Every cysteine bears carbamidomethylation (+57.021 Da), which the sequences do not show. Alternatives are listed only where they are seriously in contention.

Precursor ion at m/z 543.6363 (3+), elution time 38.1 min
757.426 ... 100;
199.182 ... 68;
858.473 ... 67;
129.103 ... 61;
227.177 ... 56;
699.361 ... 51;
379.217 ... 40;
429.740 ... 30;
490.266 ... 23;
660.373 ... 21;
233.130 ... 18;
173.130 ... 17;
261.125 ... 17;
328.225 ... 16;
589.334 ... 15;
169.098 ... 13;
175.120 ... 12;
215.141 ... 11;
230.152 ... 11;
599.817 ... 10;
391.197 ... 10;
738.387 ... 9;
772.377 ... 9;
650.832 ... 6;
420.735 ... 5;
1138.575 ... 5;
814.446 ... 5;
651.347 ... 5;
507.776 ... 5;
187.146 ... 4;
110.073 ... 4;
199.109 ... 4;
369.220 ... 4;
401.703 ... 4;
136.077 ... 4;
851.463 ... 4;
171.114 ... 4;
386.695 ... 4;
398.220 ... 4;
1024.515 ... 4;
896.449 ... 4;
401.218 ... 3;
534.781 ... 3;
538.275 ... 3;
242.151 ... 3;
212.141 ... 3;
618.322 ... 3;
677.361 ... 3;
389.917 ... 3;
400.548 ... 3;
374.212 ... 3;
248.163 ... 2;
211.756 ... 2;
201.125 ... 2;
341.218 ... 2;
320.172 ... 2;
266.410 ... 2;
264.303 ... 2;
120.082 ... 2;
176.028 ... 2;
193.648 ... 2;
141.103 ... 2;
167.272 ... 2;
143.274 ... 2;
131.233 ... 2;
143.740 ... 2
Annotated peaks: 175.120 y1, 391.197 y3, 490.266 y4, 589.334 y5, 660.373 y6, 757.426 y7, 379.217 y7++, 858.473 y8, 429.740 y8++, 420.735 y8-H2O++, 328.225 internal-LIT, 136.077 imm. Y
Peptide matches:
1. (ac)-PNYKLITPAVVSER	90%
Modified residues: acetylation on the N-terminus
Theoretical neutral mass: 1627.8934 Da
Precursor error: -3.9 ppm
Bonds covered: 7 of 13
From protein: Small ribosomal subunit protein eS25 (RPS25, P62851)
Protein's organism: Homo sapiens
Observed mass: 1627.887 Da
Stretches of unproven order: P1-I6, S12-E13

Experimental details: The biological source of the sample is Homo sapiens. Tandem mass spectra were obtained by HCD.